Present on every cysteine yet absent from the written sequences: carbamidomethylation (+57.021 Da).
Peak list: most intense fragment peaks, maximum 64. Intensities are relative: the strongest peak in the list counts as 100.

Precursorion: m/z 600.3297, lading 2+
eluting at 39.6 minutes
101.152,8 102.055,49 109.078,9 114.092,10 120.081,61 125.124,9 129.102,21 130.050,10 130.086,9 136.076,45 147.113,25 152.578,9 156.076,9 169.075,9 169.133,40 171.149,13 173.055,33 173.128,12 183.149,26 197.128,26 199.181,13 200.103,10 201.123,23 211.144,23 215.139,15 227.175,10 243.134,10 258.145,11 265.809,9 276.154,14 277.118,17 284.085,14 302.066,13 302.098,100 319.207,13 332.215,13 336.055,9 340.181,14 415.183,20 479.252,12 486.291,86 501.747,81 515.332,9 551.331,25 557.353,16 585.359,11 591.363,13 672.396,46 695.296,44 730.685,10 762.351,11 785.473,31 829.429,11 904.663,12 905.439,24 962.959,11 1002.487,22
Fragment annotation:
mz,ion
147.113,y1 +K
276.154,y2 +E
486.291,y4 +PL
585.359,y5 +V
672.396,y6 +S
785.473,y7 +I
173.055,b2 +DG
302.098,b3 +E
415.183,b4 +L
129.102,y1-H2O
130.086,y1-NH3
258.145,y2-H2O
284.085,b3-H2O
102.055,imm(E)
Call: DGELISVPLEK
Assignment confidence: high, 99%
PTMs: none
Theoretical neutral mass: 1198.6445 Da
Precursor mass error: +0.3 ppm
Explained intensity: 37%
Cleavages seen: 8 of 10
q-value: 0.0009
Precursor neutral mass: 1198.645 Da
Order not fixed by the main ion series: D1-G2, P8-L9

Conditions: Peptides were generated by digestion with trypsin. Tandem mass spectra were obtained on Q Exactive HF by means of HCD fragmentation.